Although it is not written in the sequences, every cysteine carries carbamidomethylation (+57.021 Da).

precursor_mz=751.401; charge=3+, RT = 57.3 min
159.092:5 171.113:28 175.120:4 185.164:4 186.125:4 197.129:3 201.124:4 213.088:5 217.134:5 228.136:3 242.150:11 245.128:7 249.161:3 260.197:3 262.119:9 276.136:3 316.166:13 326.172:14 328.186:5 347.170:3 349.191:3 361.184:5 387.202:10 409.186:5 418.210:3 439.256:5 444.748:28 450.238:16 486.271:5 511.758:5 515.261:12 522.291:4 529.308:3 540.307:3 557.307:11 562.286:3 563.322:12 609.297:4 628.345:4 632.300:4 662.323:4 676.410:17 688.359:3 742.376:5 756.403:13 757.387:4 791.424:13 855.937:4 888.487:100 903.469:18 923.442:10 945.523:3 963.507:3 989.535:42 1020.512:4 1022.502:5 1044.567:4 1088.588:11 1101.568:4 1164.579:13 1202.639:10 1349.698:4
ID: LGAPFAAQFFNVTPDLLTMAK
Confidence: almost certain
Modified residues: none
Calculated monoisotopic mass: 2251.1711 Da
Neutral mass: 2251.181 Da
Stretches of unproven order: L1-G2, P4-F5, M19-K21
Fragment ions: b(2)+ (171.113), y(2)-NH3+ (201.124), PD internal (213.088), PF-CO internal (217.134), b(3)+ (242.150), PF internal (245.128), FN internal (262.119), QF internal (276.136), APF internal (316.166), PDL internal (326.172), AQF internal (347.170), y(3)+ (349.191), FNV internal (361.184), APFA internal (387.202), FFN internal (409.186), FAAQ internal (418.210), PDLL internal (439.256), y(8)++ (444.748), y(4)+ (450.238), b(5)+ (486.271), PFAAQ internal (515.261), b(6)+ (557.307), y(5)+ (563.322), b(7)+ (628.345), y(6)+ (676.410), b(8)+ (756.403), y(7)+ (791.424), y(8)+ (888.487), b(9)+ (903.469), y(9)+ (989.535), y(10)+ (1088.588), b(11)+ (1164.579), y(11)+ (1202.639), y(12)+ (1349.698)

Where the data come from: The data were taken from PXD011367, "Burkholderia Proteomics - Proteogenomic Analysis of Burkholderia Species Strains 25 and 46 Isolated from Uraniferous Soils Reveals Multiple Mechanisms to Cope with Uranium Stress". The sample material stems from Burkholderia sp. H5.7(2011). The sample: strain: SRS-46; genome: SAMN08567954; material: cells; treatment: untreated (no uranium); dose: 0 µM uranium; time: 1 day; medium: 4 M medium with 0.04% yeast extract. Proteins were proteolysed with trypsin. Instrument of acquisition: Q Exactive.